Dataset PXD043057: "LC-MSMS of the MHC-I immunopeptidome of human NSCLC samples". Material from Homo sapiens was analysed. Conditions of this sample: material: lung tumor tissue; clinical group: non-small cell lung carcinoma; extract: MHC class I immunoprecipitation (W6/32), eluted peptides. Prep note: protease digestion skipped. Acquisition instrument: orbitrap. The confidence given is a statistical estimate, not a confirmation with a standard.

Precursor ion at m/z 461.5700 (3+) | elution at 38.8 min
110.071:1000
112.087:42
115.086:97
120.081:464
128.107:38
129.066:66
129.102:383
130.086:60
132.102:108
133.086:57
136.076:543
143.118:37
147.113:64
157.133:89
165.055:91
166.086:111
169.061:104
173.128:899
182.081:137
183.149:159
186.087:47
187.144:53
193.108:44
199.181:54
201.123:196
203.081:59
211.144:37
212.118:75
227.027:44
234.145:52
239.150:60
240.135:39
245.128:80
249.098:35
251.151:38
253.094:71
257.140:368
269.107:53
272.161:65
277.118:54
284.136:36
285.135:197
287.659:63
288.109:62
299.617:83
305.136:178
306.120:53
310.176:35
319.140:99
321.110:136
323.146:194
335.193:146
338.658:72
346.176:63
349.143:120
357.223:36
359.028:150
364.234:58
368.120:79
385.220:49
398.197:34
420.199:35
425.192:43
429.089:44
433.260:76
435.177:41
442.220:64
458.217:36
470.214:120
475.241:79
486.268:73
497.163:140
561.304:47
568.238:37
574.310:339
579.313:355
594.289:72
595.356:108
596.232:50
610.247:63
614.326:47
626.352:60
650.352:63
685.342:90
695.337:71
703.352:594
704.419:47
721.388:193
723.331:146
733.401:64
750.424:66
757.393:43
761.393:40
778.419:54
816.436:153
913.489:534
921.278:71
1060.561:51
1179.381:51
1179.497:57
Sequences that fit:
1. GQHFPIEVRHY (99%)
PTMs: none | Explained intensity: 42% | Bond coverage: 9 of 10 | Neutral mass: 1381.688 Da | Residues whose order the peaks leave open: G1-Q2
Fragment matches:
110.071	imm. H
112.087	imm. R-NH3
120.081	imm. F
136.076	imm. Y
169.061	b2-NH3
182.081	y1
186.087	b2
284.136	b5 2+
287.659	y4 2+
305.136	b3-H2O
306.120	b3-NH3
319.140	y2
323.146	b3
385.220	internal EVR
442.220	a4
458.217	y3-NH3
470.214	b4
475.241	y3
574.310	y4
595.356	internal PIEVR
685.342	y5-H2O
703.352	y5
816.436	y6
913.489	y7
1060.561	y8
Another precursor seems to contribute: SIAAPFTSK, charge 2, m/z 461.26; its peaks: y1 147.113, b2 201.123, y2 234.145, b3 272.161, y3 335.193, y5 579.313, y6 650.352, y7 721.388